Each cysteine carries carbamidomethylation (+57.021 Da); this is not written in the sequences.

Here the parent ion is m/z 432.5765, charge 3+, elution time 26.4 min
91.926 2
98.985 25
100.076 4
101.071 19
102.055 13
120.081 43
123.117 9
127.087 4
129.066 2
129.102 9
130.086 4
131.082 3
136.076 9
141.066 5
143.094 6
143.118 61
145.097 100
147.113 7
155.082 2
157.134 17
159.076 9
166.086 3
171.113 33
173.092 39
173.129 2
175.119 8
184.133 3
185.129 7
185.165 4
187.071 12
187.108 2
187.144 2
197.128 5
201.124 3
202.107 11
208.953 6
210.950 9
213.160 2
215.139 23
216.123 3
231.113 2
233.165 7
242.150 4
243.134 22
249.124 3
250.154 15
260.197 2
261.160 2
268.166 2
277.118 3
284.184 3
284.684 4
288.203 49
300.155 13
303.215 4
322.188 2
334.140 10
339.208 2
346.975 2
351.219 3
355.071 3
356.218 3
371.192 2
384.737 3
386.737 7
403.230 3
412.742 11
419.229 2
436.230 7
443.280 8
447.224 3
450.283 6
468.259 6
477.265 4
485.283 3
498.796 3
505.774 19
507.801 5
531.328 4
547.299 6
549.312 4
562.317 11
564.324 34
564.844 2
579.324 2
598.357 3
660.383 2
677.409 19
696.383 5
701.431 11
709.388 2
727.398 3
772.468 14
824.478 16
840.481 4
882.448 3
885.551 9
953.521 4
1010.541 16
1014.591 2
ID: TALGEFINFRK (0.99)
Mods: none; Chemical formula: C60H94N16O16; Error: +3.3 ppm; Explained intensity: 43%; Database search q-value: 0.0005; Organism: Acetivibrio thermocellus; Order not shown by the fragments: T1-A2
Annotation:
- E immonium, 102.055
- F immonium, 120.081
- y1-H2O, 129.102
- y1-NH3, 130.086
- a2, 145.097
- y1, 147.113
- b2-H2O, 155.082
- b2, 173.092
- int. ALG, 242.150
- b3-H2O, 268.166
- int. LGE, 300.155
- y2, 303.215
- int. GEF, 334.140
- y5 2+, 339.208
- int. ALGE, 371.192
- y6 2+, 412.742
- int. LGEF, 447.224
- y3, 450.283
- y7-H2O 2+, 468.259
- y7 2+, 477.265
- y8 2+, 505.774
- y4-NH3, 547.299
- y9 2+, 562.317
- y4, 564.324
- y5-NH3, 660.383
- y5, 677.409
- y6, 824.478
- y7, 953.521
- y8, 1010.541

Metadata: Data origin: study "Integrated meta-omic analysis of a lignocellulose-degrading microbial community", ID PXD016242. Recorded for this sample: organism: SEM1b microbial consortium (Ruminiclostridium thermocellum, Coprothermobacter proteolyticus, Methanothermobacter thermautotrophicus and others); material: cells from culture; medium: spruce cellulose medium; time: 13 h. Protease for the digest: trypsin. These are HCD spectra acquired on Q Exactive.